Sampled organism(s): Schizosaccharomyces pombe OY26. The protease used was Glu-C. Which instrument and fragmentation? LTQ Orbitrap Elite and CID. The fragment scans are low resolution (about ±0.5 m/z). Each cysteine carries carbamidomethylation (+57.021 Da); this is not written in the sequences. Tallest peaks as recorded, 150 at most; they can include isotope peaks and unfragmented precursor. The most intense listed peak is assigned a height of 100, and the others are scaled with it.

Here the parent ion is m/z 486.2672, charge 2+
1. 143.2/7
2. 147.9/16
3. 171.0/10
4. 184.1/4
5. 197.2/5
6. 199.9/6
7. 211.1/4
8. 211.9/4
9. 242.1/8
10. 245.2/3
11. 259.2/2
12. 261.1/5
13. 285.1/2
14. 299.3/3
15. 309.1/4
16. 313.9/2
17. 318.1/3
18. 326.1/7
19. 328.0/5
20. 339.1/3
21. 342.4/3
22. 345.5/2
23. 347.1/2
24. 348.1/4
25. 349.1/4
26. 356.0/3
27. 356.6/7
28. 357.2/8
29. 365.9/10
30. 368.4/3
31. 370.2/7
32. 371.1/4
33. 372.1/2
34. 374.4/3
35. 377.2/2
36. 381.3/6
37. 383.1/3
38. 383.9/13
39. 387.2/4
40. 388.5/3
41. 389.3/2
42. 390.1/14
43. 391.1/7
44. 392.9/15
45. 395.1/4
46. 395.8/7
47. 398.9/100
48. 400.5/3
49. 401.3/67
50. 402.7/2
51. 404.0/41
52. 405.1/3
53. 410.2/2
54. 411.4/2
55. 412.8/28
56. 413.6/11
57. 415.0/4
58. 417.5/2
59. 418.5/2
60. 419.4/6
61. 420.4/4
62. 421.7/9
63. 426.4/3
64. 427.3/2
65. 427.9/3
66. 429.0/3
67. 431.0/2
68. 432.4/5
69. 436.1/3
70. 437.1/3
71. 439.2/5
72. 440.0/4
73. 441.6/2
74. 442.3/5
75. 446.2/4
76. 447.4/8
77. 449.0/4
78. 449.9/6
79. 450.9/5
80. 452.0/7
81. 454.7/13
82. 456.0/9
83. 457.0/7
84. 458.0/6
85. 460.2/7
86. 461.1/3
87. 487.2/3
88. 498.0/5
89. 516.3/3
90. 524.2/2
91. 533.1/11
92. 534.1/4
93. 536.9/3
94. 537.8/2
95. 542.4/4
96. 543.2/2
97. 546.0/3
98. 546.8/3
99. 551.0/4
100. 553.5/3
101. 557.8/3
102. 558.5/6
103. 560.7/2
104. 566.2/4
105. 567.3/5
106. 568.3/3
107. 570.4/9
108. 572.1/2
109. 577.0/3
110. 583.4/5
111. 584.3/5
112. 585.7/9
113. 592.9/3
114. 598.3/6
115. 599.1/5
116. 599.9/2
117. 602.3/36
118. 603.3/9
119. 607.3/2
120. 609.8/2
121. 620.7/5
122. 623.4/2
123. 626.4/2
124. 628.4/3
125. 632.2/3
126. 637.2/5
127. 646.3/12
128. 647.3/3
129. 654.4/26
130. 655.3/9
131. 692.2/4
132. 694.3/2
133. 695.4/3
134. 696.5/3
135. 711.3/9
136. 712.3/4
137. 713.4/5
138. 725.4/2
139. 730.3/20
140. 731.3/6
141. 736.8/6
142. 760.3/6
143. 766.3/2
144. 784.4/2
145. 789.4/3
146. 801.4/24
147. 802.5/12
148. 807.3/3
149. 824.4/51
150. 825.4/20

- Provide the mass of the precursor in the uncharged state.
  By the relation M = (m/z − 1.00728) × 2, M is 970.520 Da.

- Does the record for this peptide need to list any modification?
  None to report.

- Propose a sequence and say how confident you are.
  GLAQQRGIE - 99%

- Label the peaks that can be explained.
  y1	147.9
y2	261.1
y5	602.3
y6	730.3
y6²⁺	365.9
y7	801.4
y7²⁺	401.3
b2	171.0
b3	242.1
b4	370.2
b6	654.4
b7	711.3
b8	824.4
b8²⁺	412.8
y5+i	603.3
b6+i	655.3
y6+i	731.3
y7+i	802.5
b8+i	825.4

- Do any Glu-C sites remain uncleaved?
  No.

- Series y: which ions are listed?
  y1, y2, y5, y6 and y7.

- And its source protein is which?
  Probable 6-phosphogluconolactonase (SPCC16C4.10, O74455), residues 50 to 58.

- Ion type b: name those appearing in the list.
  b2, b3, b4, b6, b7 and b8.